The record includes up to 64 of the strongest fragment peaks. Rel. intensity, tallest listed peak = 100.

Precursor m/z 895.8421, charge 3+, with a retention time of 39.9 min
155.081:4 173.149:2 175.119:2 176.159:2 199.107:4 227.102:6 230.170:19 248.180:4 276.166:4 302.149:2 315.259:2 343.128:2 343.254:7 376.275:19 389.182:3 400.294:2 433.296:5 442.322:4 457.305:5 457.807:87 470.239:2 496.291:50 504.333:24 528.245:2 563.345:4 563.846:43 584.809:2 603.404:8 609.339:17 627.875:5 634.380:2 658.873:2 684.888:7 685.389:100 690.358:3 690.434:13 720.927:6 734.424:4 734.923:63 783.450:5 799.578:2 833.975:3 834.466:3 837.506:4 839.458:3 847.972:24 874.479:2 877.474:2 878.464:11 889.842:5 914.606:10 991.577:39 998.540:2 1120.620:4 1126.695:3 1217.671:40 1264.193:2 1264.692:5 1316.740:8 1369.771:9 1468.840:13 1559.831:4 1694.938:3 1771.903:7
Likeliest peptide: (+229.16)-LVK(+229.16)DPDQDVPEPGFSVQK(+229.16) 99%
Modifications: a TMT 6/10/11-plex tag on the N-terminus, a TMT 6/10/11-plex tag on K3 and a TMT 6/10/11-plex tag on K18
Chemical formula: C113[13C]12H200N25[15N]3O36
Theoretical neutral mass: 2684.4994 Da
Precursor mass error: +1.9 ppm
Share of listed intensity explained: 89%
Bonds covered: 15 of 17
Species: Oceanidesulfovibrio marinus
Peak labels:
155.081 4 internal-PG
173.149 2 unknown
175.119 2 unknown
176.159 2 unknown
199.107 4 internal-PE-CO
227.102 6 internal-PE
230.170 19 cleaved tag
248.180 4 unknown
276.166 4 unknown
302.149 2 internal-PGF
315.259 2 a1
343.128 2 unknown
343.254 7 b1
376.275 19 y1
389.182 3 internal-PGFS
400.294 2 b3^2+
433.296 5 unknown
442.322 4 b2
457.305 5 unknown
457.807 87 b4^2+
470.239 2 unknown
496.291 50 y7^2+
504.333 24 y2
528.245 2 internal-PEPGF
563.345 4 unknown
563.846 43 b6^2+
584.809 2 unknown
603.404 8 y3
609.339 17 y9^2+
627.875 5 b7^2+
634.380 2 unknown
658.873 2 y10^2+
684.888 7 unknown
685.389 100 b8^2+
690.358 3 unknown
690.434 13 y4
720.927 6 unknown
734.424 4 unknown
734.923 63 b9^2+
783.450 5 b10^2+
799.578 2 b3
833.975 3 unknown
834.466 3 unknown
837.506 4 y5
839.458 3 b11-NH3^2+
847.972 24 b11^2+
874.479 2 unknown
877.474 2 unknown
878.464 11 unknown
889.842 5 precursor-H2O^3+
914.606 10 b4
991.577 39 y7
998.540 2 b14^2+
1120.620 4 y8
1126.695 3 b6
1217.671 40 y9
1264.193 2 unknown
1264.692 5 unknown
1316.740 8 y10
1369.771 9 b8
1468.840 13 b9
1559.831 4 y12
1694.938 3 b11
1771.903 7 y14

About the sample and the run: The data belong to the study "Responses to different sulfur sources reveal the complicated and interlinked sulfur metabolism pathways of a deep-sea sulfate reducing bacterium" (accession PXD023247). This sample is of Oceanidesulfovibrio marinus origin. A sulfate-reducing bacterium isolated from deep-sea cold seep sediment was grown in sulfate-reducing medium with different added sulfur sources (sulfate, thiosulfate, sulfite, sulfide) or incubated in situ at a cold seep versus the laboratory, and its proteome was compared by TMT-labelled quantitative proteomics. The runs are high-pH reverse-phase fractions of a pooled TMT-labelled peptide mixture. Experimental condition: run type: fraction series; strain: CS1; material: cells. The digest was prepared with trypsin. Spectra were recorded on Q Exactive Plus using HCD fragmentation.